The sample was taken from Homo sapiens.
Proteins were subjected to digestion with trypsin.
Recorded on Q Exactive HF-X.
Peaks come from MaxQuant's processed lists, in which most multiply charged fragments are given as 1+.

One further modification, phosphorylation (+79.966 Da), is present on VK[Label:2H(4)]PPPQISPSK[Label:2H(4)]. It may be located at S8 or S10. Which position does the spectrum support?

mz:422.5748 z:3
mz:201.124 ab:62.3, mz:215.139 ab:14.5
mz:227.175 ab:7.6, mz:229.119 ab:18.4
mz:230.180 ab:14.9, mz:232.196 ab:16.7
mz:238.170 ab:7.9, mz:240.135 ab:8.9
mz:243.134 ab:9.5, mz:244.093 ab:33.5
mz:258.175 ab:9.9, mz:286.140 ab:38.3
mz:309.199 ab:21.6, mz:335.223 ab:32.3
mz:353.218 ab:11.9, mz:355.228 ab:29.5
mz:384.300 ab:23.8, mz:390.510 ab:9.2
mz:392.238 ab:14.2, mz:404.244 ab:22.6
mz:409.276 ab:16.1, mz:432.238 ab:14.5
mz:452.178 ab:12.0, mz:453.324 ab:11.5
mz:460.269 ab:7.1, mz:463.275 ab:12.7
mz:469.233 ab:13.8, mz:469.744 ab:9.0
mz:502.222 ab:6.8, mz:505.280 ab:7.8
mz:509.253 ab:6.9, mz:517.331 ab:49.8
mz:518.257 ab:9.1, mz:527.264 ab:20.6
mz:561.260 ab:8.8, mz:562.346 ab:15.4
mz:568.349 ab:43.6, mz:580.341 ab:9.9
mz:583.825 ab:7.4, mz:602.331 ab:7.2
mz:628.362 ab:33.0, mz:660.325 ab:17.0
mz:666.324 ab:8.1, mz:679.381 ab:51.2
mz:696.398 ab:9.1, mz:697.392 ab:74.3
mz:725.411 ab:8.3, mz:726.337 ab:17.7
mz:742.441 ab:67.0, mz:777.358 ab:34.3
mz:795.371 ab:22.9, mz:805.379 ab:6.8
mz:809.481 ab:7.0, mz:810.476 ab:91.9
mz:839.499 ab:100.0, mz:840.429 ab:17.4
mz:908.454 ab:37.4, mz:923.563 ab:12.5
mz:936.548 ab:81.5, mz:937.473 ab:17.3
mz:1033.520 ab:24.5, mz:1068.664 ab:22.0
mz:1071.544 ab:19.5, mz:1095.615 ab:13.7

S8 carries the modification: VK[Label:2H(4)]PPPQIS[Phospho]PSK[Label:2H(4)]. On the basis of y2 at 238.170 and y3 at 335.223, the site that fits is S8, not S10.

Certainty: very high, 99%
Fragment matches:
  232.196 b2
  238.170 y2
  335.223 y3
  404.244 y4-98
  409.276 b4-17
  502.222 y4
  509.253 y9-17^2
  517.331 y5-98
  583.825 y10^2
  726.337 y6-17
  742.441 y7-98
  839.499 y8-98
  936.548 y9-98
  937.473 y8
  1068.664 y10-98